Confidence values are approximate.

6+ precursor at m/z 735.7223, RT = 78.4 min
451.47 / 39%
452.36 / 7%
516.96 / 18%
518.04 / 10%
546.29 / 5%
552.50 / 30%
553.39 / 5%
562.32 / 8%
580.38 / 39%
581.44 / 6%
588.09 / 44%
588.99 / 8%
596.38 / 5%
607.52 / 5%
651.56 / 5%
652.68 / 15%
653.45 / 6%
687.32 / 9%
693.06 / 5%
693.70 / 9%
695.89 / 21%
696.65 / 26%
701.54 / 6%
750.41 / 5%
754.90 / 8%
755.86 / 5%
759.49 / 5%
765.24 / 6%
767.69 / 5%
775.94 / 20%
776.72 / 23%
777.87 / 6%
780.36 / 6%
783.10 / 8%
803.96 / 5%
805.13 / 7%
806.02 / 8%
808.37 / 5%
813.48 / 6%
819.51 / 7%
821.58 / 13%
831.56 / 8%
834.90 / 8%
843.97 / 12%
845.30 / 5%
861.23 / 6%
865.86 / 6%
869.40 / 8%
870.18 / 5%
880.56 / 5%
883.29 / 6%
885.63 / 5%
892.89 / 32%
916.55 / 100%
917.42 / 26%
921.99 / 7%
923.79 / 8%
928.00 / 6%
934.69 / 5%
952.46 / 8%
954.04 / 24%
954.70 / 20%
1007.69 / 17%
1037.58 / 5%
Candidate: (+304.21)-LADDVDLEQVANETHGHVGADLAALC(+57.02)SEAALQAIRK(+304.21) (confidence 90%)
Elemental formula: C174[13C]14H310N54[15N]2O63S
Theoretical neutral mass: 4408.2906 Da
Error: -0.1 ppm
Share of listed intensity explained: 40%
Bond coverage: 8 of 35
From protein: Transitional endoplasmic reticulum ATPase (Vcp, P46462)
Residues: 390-425
Precursor neutral mass: 4408.290 Da
Order taken from the database: L1-A24, S27-E28, L31-I34
Matched peaks: b24³⁺ (916.55), y8²⁺ (588.09), y1 (451.47), y7²⁺ (552.50), b25³⁺ (954.04), y10²⁺ (695.89), y11²⁺ (775.94), y6²⁺ (516.96), y9²⁺ or b9²⁺ (652.68), y1 isotope (452.36), y2 (607.52)

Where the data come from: The specimen is from Rattus rattus. Sample details: material: INS-1E insulinoma cells; strain: INS-1E. Proteins were subjected to digestion with trypsin. Which instrument and fragmentation? LTQ Orbitrap Velos and CID. Expect fragment mass errors of up to 0.5 m/z.